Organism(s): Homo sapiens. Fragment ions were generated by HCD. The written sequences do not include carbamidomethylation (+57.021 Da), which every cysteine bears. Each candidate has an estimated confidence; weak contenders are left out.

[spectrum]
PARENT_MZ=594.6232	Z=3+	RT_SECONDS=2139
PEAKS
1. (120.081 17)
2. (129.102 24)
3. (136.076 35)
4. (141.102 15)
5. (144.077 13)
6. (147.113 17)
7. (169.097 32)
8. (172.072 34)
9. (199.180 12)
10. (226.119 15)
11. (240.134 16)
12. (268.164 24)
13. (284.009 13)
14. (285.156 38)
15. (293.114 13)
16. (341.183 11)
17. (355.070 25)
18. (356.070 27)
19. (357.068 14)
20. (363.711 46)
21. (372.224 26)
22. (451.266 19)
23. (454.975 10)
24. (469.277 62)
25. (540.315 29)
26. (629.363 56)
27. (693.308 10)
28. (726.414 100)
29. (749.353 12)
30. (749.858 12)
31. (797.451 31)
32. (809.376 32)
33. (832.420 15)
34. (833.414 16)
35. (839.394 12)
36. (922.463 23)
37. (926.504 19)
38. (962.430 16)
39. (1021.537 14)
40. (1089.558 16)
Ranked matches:
#1 NGLNFM(+15.99)YEAPPGAKKE - high, 90%
Modifications: oxidation on M6; Elemental formula: C79H120N20O25S; Monoisotopic mass: 1780.8454 Da; Precursor mass error: +1.3 ppm; Bonds covered: 6 of 15; Source protein: Corepressor interacting with RBPJ 1 (CIR1, Q86X95); Organism: Homo sapiens; Observed mass: 1780.848 Da
Peak identities:
120.081,imm F
136.076,imm Y
141.102,internal-AP-CO
144.077,a2
169.097,internal-AP
172.072,b2
226.119,internal-PGA
285.156,b3
293.114,internal-YE
363.711,y7++
451.266,internal-PPGAK
629.363,y6
693.308,b6
726.414,y7
749.353,y13++
749.858,y13++ M+1
797.451,y8
1089.558,y10